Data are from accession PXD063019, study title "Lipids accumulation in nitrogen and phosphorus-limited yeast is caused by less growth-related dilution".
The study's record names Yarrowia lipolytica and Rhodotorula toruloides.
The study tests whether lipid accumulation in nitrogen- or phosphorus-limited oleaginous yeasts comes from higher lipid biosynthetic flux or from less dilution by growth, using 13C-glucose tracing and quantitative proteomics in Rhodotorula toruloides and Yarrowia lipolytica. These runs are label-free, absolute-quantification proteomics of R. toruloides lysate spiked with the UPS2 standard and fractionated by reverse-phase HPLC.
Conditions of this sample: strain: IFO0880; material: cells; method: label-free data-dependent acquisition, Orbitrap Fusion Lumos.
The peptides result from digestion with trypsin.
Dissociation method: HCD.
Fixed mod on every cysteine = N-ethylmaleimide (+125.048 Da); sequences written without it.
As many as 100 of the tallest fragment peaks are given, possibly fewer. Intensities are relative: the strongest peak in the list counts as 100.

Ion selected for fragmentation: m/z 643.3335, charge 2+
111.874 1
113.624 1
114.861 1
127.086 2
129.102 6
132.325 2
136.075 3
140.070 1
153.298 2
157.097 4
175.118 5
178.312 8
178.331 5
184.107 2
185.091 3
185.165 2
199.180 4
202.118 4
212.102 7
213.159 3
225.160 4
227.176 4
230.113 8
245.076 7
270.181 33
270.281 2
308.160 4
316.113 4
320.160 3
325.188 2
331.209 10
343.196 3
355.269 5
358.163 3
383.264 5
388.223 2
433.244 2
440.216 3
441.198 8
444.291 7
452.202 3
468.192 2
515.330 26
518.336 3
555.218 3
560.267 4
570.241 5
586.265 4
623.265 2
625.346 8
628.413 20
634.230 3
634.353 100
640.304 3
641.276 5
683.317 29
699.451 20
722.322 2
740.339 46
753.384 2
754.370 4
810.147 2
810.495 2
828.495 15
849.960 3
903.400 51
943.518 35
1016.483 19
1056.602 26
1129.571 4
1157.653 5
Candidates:
1. GVLLYGPPGCGK | very strong
Modifications: only the fixed ones; Formula: C59H92N14O16S; Precursor error: -0.9 ppm; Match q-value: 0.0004; Neutral mass: 1284.652 Da; Residues whose order the peaks leave open: G1-V2, P8-K12
Fragment ions: 129.10 = a2, 136.08 = immonium Y, 157.10 = b2, 270.18 = b3, 355.27 = a4, 383.26 = b4, 452.20 = y8++, 586.27 = y5, 683.32 = y6, 740.34 = y7, 903.40 = y8, 1016.48 = y9, 1129.57 = y10
Further peaks fit a co-eluting peptide: QTIDEAIALGVR/2 at m/z 643.36, with 175.12 = y1, 230.11 = b2, 331.21 = y3, 343.20 = b3, 444.29 = y4, 515.33 = y5, 628.41 = y6, 699.45 = y7, 828.50 = y8, 943.52 = y9, 1056.60 = y10, 1157.65 = y11